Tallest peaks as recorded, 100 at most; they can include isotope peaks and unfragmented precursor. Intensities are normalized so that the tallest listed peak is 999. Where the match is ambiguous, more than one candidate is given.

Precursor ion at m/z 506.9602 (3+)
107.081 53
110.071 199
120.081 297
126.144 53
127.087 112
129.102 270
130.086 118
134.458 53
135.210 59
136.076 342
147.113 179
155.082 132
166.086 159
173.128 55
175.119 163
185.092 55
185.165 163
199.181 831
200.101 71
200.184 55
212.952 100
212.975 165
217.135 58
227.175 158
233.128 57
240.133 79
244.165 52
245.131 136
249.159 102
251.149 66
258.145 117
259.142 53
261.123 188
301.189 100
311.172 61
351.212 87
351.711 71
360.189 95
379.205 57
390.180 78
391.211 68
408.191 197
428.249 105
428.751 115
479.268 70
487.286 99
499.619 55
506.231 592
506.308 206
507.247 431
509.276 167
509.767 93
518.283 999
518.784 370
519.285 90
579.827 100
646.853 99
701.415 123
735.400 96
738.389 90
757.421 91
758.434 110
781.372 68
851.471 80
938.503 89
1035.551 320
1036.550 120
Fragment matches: 147.113 [y1 +K], 244.165 [y2 +P], 301.189 [y3 +G], 487.286 [y5 +SV], 738.389 [y7 +NH], 851.471 [y8 +L], 938.503 [y9 +S], 1035.551 [y10 +P], 518.283 [y10^2], 646.853 [y13^2 +SGL], 227.175 [b2 +LI], 129.102 [y1-H2O], 130.086 [y1-NH3], 509.276 [y10-H2O^2], 509.767 [y10-NH3^2], 199.181 [a2], 127.087 [internal GP-CO], 155.082 [internal GP], 185.092 [internal PS], 240.133 [internal ISG-H2O], 258.145 [internal ISG], 110.071 [H immonium], 200.184 [a2 M+1], 518.784 [y10^2 M+1], 519.285 [y10^2 M+2], 1036.550 [y10 M+1]
Proposed sequence: LISGLPSLNHSVGPK, secure, 99%
Modified residues: none | Elemental formula: C68H115N19O20 | Matched intensity: 49% | Cleavages seen: 9 of 14 | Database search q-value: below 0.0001 | Species: Bos taurus | Stretches of unproven order: S3-L5, N9-H10, S11-V12

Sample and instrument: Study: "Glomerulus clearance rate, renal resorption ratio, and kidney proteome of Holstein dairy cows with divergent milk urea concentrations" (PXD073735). The analysed material came from Bos taurus. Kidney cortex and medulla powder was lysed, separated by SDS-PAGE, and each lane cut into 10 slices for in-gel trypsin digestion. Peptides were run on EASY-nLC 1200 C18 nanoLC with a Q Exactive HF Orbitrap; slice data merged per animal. Conditions of this sample: strain: German Holstein; material: kidney cortex and medulla; medium: total mixed ration, 15% crude protein. Digestion was done with trypsin. What were the spectra measured on? Q Exactive HF.